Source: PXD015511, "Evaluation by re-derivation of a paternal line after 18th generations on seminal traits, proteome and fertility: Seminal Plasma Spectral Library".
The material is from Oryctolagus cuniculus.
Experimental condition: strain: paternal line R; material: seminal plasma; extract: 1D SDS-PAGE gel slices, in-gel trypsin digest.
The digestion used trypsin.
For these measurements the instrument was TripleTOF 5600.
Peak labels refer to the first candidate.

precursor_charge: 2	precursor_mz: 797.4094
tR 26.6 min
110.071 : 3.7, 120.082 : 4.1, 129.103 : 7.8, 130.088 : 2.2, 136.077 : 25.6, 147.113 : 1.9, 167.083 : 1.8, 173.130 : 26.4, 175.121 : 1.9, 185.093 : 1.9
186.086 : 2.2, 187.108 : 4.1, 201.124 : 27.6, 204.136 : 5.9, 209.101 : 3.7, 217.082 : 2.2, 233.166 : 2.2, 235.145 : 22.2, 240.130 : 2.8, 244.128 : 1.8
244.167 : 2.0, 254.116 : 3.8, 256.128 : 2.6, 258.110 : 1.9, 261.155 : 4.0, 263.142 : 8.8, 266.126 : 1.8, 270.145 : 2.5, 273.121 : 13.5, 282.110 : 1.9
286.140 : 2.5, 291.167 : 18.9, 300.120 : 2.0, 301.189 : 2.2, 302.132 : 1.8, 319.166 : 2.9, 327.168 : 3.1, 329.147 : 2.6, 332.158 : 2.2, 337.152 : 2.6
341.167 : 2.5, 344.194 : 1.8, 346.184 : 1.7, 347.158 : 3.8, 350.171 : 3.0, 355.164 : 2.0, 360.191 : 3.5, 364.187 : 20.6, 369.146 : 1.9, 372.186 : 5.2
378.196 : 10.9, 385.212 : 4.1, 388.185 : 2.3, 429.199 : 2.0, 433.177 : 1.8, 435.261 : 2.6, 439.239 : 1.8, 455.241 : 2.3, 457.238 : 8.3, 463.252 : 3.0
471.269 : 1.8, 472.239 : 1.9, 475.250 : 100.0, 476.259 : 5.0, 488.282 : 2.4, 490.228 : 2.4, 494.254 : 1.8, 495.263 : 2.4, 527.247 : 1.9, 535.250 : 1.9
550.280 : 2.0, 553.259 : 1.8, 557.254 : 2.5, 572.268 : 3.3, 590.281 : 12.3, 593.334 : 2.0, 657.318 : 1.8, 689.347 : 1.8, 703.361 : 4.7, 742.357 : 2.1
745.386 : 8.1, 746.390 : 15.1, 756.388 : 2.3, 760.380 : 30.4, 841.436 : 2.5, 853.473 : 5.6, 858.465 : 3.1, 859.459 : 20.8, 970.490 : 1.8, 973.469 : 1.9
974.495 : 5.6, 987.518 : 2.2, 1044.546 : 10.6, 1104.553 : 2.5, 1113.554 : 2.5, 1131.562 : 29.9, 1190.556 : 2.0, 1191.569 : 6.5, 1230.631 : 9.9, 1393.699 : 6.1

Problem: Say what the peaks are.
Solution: 147.113 = y1 +K, 204.136 = y2 +G, 291.167 = y3 +S, 378.196 = y4 +S, 475.250 = y5 +P, 590.281 = y6 +D, 703.361 = y7 +L, 760.380 = y8 +G, 859.459 = y9 +V, 987.518 = y10 +Q, 494.254 = y10²⁺, 1044.546 = y11 +G, 1131.562 = y12 +S, 1230.631 = y13 +V, 1393.699 = y14 +Y, 201.124 = b2 +TV, 364.187 = b3 +Y, 463.252 = b4 +V, 550.280 = b5 +S, 129.103 = y1-H2O, 130.088 = y1-NH3, 187.108 = y2-NH3, 360.191 = y4-H2O, 457.238 = y5-H2O, 572.268 = y6-H2O, 372.186 = y8-NH3²⁺, 841.436 = y9-H2O, 970.490 = y10-NH3, 1113.554 = y12-H2O, 173.130 = a2, 435.261 = a4, 167.083 = int. PS-H2O, 185.093 = int. PS, 186.086 = int. GQ, 235.145 = int. VY-CO, 244.128 = int. VSG, 263.142 = int. VY, 273.121 = int. SGQ, 282.110 = int. DPS-H2O, 286.140 = int. GLD, 300.120 = int. DPS, 329.147 = int. PSSG, 332.158 = int. YVS-H2O, 350.171 = int. YVS, 136.077 = immonium Y

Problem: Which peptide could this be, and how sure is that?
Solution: TVYVSGQVGLDPSSGK 0.99

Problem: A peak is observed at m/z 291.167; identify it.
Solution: The m/z 291.167 peak is y3, meaning the last 3 residues (SGK), charge 1+.

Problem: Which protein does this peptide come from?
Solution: 2-iminobutanoate/2-iminopropanoate deaminase (LOC100353046, A0A5F9DJ89), residues 30 to 45.

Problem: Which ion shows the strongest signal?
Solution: You are looking at y5 at m/z 475.250, which corresponds to the last 5 residues (PSSGK), charge 1+.